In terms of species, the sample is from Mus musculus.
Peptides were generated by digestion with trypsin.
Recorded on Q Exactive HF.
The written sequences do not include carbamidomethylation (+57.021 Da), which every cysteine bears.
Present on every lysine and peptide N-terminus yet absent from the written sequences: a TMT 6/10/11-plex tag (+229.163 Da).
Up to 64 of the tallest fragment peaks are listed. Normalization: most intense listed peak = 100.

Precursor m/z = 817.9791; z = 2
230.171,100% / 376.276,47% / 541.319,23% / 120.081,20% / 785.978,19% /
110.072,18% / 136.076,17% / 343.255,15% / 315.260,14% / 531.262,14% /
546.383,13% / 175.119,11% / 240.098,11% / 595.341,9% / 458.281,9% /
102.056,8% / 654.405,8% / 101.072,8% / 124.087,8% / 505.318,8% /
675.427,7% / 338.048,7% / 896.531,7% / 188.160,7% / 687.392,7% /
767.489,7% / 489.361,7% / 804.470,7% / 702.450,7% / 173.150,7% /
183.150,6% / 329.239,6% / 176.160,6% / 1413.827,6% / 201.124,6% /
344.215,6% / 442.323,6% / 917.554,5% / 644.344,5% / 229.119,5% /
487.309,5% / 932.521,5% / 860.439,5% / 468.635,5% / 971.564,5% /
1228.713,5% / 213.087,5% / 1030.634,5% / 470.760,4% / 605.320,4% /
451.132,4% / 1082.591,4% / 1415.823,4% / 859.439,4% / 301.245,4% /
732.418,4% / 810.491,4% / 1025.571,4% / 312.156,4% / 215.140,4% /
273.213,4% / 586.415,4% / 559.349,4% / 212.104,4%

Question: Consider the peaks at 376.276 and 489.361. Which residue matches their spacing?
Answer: The distance between the peaks is 113.085, which fits the residue mass of leucine or isoleucine (L/I), 113.084.

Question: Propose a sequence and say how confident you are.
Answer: LM[Oxidation]DLLEEGLK - near certain

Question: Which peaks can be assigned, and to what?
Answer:
mz,ion
376.28,y1
489.36,y2
546.38,y3
675.43,y4
804.47,y5
917.55,y6
1030.63,y7
343.26,b1
605.32,b3
541.32,b3-CH4SO
654.41,b4-CH4SO
767.49,b5-CH4SO
896.53,b6-CH4SO
1025.57,b7-CH4SO
1082.59,b8-CH4SO
315.26,a1
785.98,prec-CH4SO²⁺
102.06,imm. E
230.17,intact tag